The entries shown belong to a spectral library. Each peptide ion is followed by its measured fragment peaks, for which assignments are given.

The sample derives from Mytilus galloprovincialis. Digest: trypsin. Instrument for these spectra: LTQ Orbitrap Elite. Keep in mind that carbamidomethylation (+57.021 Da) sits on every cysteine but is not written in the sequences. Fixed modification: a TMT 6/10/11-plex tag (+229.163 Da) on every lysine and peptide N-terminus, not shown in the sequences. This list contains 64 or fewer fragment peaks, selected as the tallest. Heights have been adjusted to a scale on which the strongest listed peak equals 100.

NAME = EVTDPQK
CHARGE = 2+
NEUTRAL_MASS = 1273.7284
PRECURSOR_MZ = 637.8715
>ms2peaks
(110.071, 2),(132.141, 3),(158.092, 2),(173.149, 3),(175.119, 11),
(186.153, 2),(188.160, 4),(194.645, 2),(201.123, 2),(226.118, 3),
(229.167, 3),(230.170, 50) "cleaved tag",(253.241, 77),(255.248, 8),(257.255, 91),
(261.269, 80),(290.146, 4),(326.807, 2),(331.218, 12) "a1",(343.253, 4),
(349.305, 3),(359.213, 30) "b1",(376.275, 23) "y1",(430.286, 7) "a2",(447.271, 2),
(458.280, 15) "b2",(504.335, 5) "y2",(515.303, 2),(531.333, 2) "a3",(558.345, 5),
(559.330, 4) "b3",(571.296, 2),(600.387, 4),(601.387, 100) "y3",(601.712, 2),
(629.380, 4),(647.437, 2),(656.348, 2) "b4-H2O",(660.332, 3),(673.355, 5),
(674.355, 83) "b4",(716.410, 4) "y4",(757.440, 4),(817.460, 8) "y5",(829.394, 2),
(832.459, 2),(872.694, 2),(887.522, 4),(899.466, 7) "b6",(910.067, 3),
(916.525, 5) "y6",(917.470, 3),(932.438, 10),(980.095, 3),(1046.561, 3),
(1100.571, 5),(1101.595, 3),(1116.612, 20),(1118.601, 22),(1119.619, 29),
(1121.610, 6),(1173.056, 3),(1242.511, 3),(1245.081, 3)
//
Estimated probability: 99%

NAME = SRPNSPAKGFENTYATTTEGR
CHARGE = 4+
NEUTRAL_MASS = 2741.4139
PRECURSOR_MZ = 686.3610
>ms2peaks
(112.086, 6) "imm. R-NH3",(116.070, 6),(136.075, 41) "imm. Y",(157.097, 6) "internal-SP-CO",(173.149, 5),
(175.119, 11) "y1",(185.091, 8) "internal-SP",(212.102, 6) "internal-PN",(215.113, 6) "y2-NH3",(230.170, 27) "cleaved tag",
(232.141, 34) "y2",(237.123, 8),(253.241, 68),(255.248, 7),(255.261, 70),
(257.255, 59),(257.268, 7),(259.275, 29),(261.268, 36),(315.176, 11),
(456.275, 12) "b2-NH3",(462.228, 10) "y4",(563.280, 22) "y5",(620.301, 6),(628.341, 8),
(646.318, 7) "y6-H2O",(658.373, 7),(664.326, 58) "y6",(717.354, 6) "y7-H2O",(735.363, 100) "y7",
(754.397, 8) "b5-NH3",(764.627, 5),(894.498, 6),(898.426, 57) "y8",(909.502, 7),
(923.506, 8),(939.514, 11) "b7",(955.435, 9),(983.748, 7),(999.472, 21) "y9",
(1045.559, 6),(1055.063, 6),(1081.086, 5),(1097.488, 7),(1113.509, 16) "y10",
(1118.225, 5),(1140.637, 6),(1148.654, 9),(1185.064, 6),(1242.548, 14) "y11",
(1286.935, 6),(1389.601, 6) "y12",(1396.498, 6),(1433.966, 7),(1444.193, 7),
(1447.645, 9),(1502.740, 7),(1509.975, 7),(1525.453, 6),(1551.873, 7),
(1769.273, 7),(1816.853, 8),(1851.637, 7),(1918.345, 7)
//
Estimated probability: 99%

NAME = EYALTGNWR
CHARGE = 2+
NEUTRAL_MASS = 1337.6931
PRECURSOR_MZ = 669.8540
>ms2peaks
(110.071, 12),(115.087, 3),(120.081, 13),(136.076, 5) "imm. Y",(158.092, 4) "y1-NH3",
(160.095, 3),(173.149, 3),(175.119, 18) "y1",(188.160, 6),(229.166, 3),
(230.170, 59) "cleaved tag",(251.248, 87),(253.242, 83),(255.249, 9),(257.255, 100),
(261.269, 100),(273.135, 3),(317.176, 17),(331.219, 11) "a1",(343.254, 4),
(344.173, 5) "y2-NH3",(359.213, 15) "b1",(361.197, 5) "y2",(376.275, 12),(428.307, 6),
(441.192, 3),(458.213, 5) "y3-NH3",(473.328, 3),(494.279, 3) "a2",(522.275, 9) "b2",
(527.374, 8),(532.262, 3) "y4",(565.318, 3) "a3",(572.823, 3),(593.313, 31) "b3",
(598.357, 3),(616.289, 3) "y5-NH3",(618.867, 3),(633.310, 5) "y5",(680.351, 3),
(702.364, 3),(706.400, 17) "b4",(729.468, 5),(746.395, 4) "y6",(807.441, 7) "b5",
(817.428, 4) "y7",(849.498, 3),(864.464, 8) "b6",(901.451, 3),(925.489, 4),
(950.517, 5) "a7",(978.504, 13) "b7",(980.499, 27) "y8",(987.888, 4),(1008.385, 6),
(1109.532, 12),(1166.566, 5),(1167.546, 6),(1170.091, 4),(1180.571, 23),
(1181.576, 55),(1183.577, 28),(1290.528, 4),(1317.321, 4)
//
Estimated probability: 99%